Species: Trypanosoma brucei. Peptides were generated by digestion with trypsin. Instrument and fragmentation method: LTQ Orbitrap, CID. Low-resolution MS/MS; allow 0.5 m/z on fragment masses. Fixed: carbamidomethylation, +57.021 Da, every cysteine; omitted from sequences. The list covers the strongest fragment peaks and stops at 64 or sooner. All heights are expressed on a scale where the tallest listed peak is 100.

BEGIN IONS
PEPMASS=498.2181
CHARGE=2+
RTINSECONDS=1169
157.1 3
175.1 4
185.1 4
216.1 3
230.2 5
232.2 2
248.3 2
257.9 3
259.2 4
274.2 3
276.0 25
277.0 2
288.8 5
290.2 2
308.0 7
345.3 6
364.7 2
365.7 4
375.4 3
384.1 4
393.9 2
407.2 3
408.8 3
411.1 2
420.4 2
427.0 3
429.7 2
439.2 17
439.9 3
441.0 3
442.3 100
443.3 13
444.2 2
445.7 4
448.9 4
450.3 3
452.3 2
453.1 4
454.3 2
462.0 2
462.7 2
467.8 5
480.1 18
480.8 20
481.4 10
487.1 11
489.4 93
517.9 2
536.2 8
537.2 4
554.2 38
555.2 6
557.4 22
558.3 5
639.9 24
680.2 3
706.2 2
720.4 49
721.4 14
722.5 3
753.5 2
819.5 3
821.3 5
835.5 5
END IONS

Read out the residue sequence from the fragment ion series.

The precursor m/z of 498.2181 at charge 2+ translates to a neutral mass of 994.422 Da.

With water plus a proton (19.018) as the starting point, the y ladder from the C-terminus reads:
y1 175.1: +156.1 = R
y2 274.2: +99.1 = V
y3 345.3: +71.1 = A
y4 442.3: +97.0 = P
y5 557.4: +115.1 = D
y6 720.4: +163.0 = Y
y7 835.5: +115.1 = D
From the final y ion to the whole peptide (MH+): 159.9 = C(+57.02)

The b ladder begins at 1.007 (a proton) and is read from the N-terminus:
b2 276.0: +275.0 = possibly C(+57.02) + D, or F + K/Q, or K/Q + M(+15.99) (order not shown)
b3 439.2: +163.2 = Y
b4 554.2: +115.0 = D
b? 821.3: +267.1 = an open gap
The whole peptide (MH+ - H2O) lies 156.1 above the last b ion, matching R

Spectrum assigned to CDYDPAVR (calc. 994.418 Da).

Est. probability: 99%
Fragment matches:
y1-H2O: 157.1
y1: 175.1
y2: 274.2
b2: 276.0
y3: 345.3
a3: 411.1
b3: 439.2
y4: 442.3
y4 M+1: 443.3
precursor-H2O^2+: 489.4
b4-H2O: 536.2
b4-H2O M+1: 537.2
b4: 554.2
b4 M+1: 555.2
y5: 557.4
y5 M+1: 558.3
y6: 720.4
y6 M+1: 721.4
b7: 821.3
y7: 835.5